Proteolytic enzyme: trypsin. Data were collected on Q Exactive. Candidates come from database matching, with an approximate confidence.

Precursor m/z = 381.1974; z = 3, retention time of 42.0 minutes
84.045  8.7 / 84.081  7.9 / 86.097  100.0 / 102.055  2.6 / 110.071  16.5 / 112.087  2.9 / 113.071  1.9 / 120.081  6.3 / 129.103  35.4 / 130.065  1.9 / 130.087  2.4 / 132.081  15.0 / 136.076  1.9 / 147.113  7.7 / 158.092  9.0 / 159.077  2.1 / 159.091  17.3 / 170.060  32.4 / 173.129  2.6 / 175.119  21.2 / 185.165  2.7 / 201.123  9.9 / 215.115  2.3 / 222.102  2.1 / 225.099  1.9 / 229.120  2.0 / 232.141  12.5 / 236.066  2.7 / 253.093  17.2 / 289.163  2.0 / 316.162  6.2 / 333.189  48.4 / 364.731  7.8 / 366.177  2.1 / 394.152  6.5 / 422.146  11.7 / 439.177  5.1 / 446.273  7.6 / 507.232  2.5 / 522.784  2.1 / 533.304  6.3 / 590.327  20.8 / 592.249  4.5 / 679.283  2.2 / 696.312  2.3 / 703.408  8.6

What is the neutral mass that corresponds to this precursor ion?
Computed: 1140.570 Da. Method: (m/z − 1.00728) × 3.

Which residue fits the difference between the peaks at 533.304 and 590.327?
Taking the difference yields 57.023, in agreement with glycine (G), residue mass 57.021.

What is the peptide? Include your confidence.
WDHLGSITGR
P(correct): 0.99

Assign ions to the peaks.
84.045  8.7 unknown / 84.081  7.9 unknown / 86.097  100.0 imm(L/I) / 102.055  2.6 unknown / 110.071  16.5 imm(H) / 112.087  2.9 imm(R-17) / 113.071  1.9 unknown / 120.081  6.3 unknown / 129.103  35.4 unknown / 130.065  1.9 unknown / 130.087  2.4 unknown / 132.081  15.0 unknown / 136.076  1.9 unknown / 147.113  7.7 unknown / 158.092  9.0 y1-17 / 159.077  2.1 internal TG / 159.091  17.3 imm(W) / 170.060  32.4 unknown / 173.129  2.6 internal SI-28 / 175.119  21.2 y1 / 185.165  2.7 unknown / 201.123  9.9 internal SI / 215.115  2.3 y2-17 / 222.102  2.1 unknown / 225.099  1.9 internal DH-28 / 229.120  2.0 unknown / 232.141  12.5 y2 / 236.066  2.7 unknown / 253.093  17.2 internal DH / 289.163  2.0 unknown / 316.162  6.2 y3-17 / 333.189  48.4 y3 / 364.731  7.8 unknown / 366.177  2.1 internal DHL / 394.152  6.5 unknown / 422.146  11.7 unknown / 439.177  5.1 b3 / 446.273  7.6 y4 / 507.232  2.5 unknown / 522.784  2.1 unknown / 533.304  6.3 y5 / 590.327  20.8 y6 / 592.249  4.5 unknown / 679.283  2.2 unknown / 696.312  2.3 b6 / 703.408  8.6 y7

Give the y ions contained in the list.
y1, y2, y3, y4, y5, y6 and y7.

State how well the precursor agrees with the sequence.
From the calculated m/z, 381.1965, an error of +2.4 ppm follows.